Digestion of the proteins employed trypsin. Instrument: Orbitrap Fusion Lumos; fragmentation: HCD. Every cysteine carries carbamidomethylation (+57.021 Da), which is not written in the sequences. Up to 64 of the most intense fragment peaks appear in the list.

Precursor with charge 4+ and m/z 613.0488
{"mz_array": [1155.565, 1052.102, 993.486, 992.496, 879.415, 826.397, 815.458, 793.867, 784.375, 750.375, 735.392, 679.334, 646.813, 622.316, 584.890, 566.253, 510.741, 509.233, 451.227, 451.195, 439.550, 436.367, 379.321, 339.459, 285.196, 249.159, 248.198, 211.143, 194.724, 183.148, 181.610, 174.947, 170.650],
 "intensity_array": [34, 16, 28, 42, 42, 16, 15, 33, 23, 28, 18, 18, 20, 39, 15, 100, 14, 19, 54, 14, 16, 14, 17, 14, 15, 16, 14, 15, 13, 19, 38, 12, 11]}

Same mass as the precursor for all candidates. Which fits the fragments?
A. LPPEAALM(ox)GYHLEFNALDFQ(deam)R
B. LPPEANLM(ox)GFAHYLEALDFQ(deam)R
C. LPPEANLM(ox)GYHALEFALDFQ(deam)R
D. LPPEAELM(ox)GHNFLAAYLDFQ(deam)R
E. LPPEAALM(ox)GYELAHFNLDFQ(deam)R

LPPEANLM(ox)GFAHYLEALDFQ(deam)R, option B. A count of matched b and y ions gives 6 for A, 12 for B, 8 for C, 4 for D and 5 for E.

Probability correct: 95%
Identified fragments: 183.148 a2; 211.143 b2; 451.227 y3; 509.233 internal-PPEAN; 566.253 y4; 622.316 b6; 646.813 y10^2; 679.334 y5; 735.392 b7; 750.375 y6; 784.375 y13^2; 879.415 y7; 992.496 y8; 1155.565 y9